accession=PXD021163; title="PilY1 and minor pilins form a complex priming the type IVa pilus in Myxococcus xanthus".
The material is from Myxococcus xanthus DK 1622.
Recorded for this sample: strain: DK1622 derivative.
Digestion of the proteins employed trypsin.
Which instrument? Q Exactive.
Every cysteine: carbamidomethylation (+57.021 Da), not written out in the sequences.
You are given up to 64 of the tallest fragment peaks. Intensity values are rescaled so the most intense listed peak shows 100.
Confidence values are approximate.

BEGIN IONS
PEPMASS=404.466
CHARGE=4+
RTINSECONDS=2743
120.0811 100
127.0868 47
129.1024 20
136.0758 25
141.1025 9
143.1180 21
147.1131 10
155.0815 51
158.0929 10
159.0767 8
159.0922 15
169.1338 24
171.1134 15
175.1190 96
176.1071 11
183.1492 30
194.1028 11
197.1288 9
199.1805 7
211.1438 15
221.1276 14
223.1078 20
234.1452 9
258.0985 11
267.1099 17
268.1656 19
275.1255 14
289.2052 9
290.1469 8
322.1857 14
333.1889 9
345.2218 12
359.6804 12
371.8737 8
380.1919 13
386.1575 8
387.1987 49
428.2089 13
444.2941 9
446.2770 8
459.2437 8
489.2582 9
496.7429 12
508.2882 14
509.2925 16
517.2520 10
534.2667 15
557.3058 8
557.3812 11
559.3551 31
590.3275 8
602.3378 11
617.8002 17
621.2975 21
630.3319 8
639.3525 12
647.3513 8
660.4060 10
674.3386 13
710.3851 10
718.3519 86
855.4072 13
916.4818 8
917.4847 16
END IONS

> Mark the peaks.
| m/z | ion |
|---|---|
| 120.0811 | imm F |
| 127.0868 | internal-GP-CO |
| 143.1180 | a2 |
| 155.0815 | internal-GP |
| 158.0929 | y1-NH3 |
| 171.1134 | b2 |
| 175.1190 | y1 |
| 183.1492 | internal-PL-CO |
| 194.1028 | y3^2 |
| 211.1438 | internal-PL |
| 267.1099 | internal-EH |
| 268.1656 | b3 |
| 275.1255 | internal-HH |
| 290.1469 | y2 |
| 359.6804 | y6^2 |
| 380.1919 | internal-LEH |
| 387.1987 | y3 |
| 428.2089 | y7^2 |
| 496.7429 | y8^2 |
| 517.2520 | internal-LEHH |
| 534.2667 | y4 |
| 590.3275 | internal-PLLEH |
| 617.8002 | y10^2 |
| 621.2975 | y5 |
| 674.3386 | y11^2 |
| 718.3519 | y6 |
| 855.4072 | y7 |

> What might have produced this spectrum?
LGPLLEHHPSFPDR
Reliability: 0.99